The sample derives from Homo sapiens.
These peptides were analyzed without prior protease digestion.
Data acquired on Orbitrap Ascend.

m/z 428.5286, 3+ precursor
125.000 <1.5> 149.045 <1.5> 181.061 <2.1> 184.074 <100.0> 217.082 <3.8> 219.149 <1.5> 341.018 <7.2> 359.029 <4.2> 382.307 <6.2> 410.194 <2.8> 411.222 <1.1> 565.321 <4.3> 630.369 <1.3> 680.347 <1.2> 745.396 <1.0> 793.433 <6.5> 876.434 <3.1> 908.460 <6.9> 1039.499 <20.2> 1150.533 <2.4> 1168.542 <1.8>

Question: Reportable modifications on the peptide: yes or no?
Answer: No reportable modification.

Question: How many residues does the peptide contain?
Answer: Peptide length = 10 residues.

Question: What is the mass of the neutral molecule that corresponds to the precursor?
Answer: Using (m/z − 1.00728) × 3, the mass is 1282.564 Da.

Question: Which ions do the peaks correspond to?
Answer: [(565.32, "y4"), (680.35, "y5"), (793.43, "y6"), (908.46, "y7"), (1039.50, "y8"), (1168.54, "y9"), (1150.53, "y9-H2O"), (217.08, "a2")]

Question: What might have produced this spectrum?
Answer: {"DEMDLDRRAY": 0.99}

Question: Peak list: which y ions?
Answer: y4, y5, y6, y7, y8 and y9.

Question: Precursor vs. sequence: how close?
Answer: The calculated m/z equals 428.5277; accordingly, the error equals +2.2 ppm.

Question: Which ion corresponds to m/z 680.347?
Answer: Assignment for m/z 680.347: y5, i.e. the last 5 residues (DRRAY), charge 1+.